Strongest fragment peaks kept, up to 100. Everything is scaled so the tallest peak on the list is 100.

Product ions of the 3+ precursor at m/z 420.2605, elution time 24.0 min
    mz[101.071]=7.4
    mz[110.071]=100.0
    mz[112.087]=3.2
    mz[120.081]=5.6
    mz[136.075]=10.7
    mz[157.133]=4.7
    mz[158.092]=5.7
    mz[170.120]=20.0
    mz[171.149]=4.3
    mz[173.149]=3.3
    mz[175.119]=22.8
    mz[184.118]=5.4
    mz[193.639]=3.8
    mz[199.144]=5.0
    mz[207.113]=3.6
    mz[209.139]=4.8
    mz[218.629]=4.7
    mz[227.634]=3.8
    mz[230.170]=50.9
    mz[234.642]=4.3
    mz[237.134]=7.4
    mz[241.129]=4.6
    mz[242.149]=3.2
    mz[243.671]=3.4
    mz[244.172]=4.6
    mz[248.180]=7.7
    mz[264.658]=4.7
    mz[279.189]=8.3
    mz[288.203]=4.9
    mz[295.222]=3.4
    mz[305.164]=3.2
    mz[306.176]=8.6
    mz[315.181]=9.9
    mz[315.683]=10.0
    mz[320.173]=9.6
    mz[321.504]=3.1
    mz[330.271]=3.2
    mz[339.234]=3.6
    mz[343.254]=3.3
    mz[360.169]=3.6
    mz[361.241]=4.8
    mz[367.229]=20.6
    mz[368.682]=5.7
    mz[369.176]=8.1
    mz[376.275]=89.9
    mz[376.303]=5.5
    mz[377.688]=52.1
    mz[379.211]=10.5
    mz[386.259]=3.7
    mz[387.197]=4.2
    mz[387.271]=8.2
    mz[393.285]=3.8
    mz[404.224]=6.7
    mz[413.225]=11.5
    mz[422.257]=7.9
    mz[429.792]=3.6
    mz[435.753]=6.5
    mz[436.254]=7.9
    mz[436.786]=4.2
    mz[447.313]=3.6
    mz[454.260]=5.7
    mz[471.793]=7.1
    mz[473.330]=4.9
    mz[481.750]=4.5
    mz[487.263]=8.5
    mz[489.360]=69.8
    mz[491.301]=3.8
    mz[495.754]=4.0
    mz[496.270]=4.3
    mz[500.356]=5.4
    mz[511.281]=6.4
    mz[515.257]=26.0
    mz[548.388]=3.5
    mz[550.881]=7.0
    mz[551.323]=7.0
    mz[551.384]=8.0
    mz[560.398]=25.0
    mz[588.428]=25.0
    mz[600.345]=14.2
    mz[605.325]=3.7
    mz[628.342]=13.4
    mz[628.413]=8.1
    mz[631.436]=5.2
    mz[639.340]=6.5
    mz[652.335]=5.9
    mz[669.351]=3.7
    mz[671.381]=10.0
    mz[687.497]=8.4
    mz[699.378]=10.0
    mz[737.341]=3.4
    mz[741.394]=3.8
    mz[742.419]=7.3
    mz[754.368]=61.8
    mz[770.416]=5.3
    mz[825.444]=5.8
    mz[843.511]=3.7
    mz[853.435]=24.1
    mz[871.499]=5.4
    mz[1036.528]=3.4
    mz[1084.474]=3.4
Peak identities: 376.28: y(1) +K[TMT6plex], 489.36: y(2) +L, 560.40: y(3) +A, 631.44: y(4) +A, 387.20: b(3) +TRE, 515.26: b(4) +Q, 628.34: b(5) +L, 699.38: b(6) +A, 770.42: b(7) +A, 241.13: b(2)-NH3, 487.26: a(4), 600.35: a(5), 671.38: a(6), 742.42: a(7), 101.07: imm. Q, 112.09: imm. R-NH3, 230.17: tag ion
Peptide matches: {"TREQLAALK[TMT6plex]": "99%"}
PTMs: a TMT 6/10/11-plex tag on K9
Formula: C52[13C]4H100N15[15N]O16
Monoisotopic mass: 1257.7608 Da
Mass error: -0.9 ppm
Explained intensity: 32%
Precursor neutral mass: 1257.760 Da

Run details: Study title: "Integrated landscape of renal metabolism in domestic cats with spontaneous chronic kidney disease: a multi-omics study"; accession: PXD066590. Taxonomy: Felis catus. Protease: trypsin. Source instrument: Orbitrap Fusion Lumos.